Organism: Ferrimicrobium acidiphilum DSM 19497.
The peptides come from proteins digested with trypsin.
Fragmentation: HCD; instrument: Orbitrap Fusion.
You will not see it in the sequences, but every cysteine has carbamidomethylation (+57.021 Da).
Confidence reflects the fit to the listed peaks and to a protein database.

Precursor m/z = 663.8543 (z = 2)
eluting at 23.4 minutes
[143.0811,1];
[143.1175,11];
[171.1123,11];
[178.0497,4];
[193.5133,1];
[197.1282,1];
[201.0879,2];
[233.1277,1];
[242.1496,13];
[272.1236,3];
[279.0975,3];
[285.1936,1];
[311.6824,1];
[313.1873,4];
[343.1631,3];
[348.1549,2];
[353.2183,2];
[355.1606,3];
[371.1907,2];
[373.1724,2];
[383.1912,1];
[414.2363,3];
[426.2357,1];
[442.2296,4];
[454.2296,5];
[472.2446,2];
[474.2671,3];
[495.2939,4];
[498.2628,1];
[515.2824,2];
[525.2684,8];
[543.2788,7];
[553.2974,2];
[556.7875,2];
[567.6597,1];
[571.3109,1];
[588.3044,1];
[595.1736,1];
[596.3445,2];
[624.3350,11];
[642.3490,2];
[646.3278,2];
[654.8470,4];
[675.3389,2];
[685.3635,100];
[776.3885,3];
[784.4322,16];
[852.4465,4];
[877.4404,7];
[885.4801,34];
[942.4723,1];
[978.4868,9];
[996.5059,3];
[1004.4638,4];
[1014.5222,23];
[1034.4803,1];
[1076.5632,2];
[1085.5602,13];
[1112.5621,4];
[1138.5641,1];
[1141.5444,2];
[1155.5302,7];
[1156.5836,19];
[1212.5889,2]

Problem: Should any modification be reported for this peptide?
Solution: Reportable modification: yes; deamidation on Q5.

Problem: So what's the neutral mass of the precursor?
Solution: 1325.694 Da, calculated as (m/z − 1.00728) × 2.

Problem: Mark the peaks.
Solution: {"y4": 474.2671, "y5": 588.3044, "y6": 685.3635, "y7": 784.4322, "y8": 885.4801, "y9": 1014.5222, "y10": 1085.5602, "b2": 171.1123, "b3": 242.1496, "b4": 313.1873, "b5": 442.2296, "b6": 543.2788, "b7": 642.3490, "y9-H2O": 996.5059, "b6-H2O": 525.2684, "b7-H2O": 624.3350, "a2": 143.1175, "a4": 285.1936, "a5": 414.2363, "a6": 515.2824, "prec-H2O 2+": 654.8470, "AA internal": 143.0811, "VP internal": 197.1282, "AQ[Deamidated] internal": 201.0879, "AAQ[Deamidated] internal": 272.1236, "VAAQ[Deamidated] internal": 371.1907, "AAQ[Deamidated]T internal": 373.1724}

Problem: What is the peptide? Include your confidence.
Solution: AVAAQ[Deamidated]TVPNPTTR 0.99

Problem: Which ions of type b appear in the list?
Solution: b2, b3, b4, b5, b6 and b7.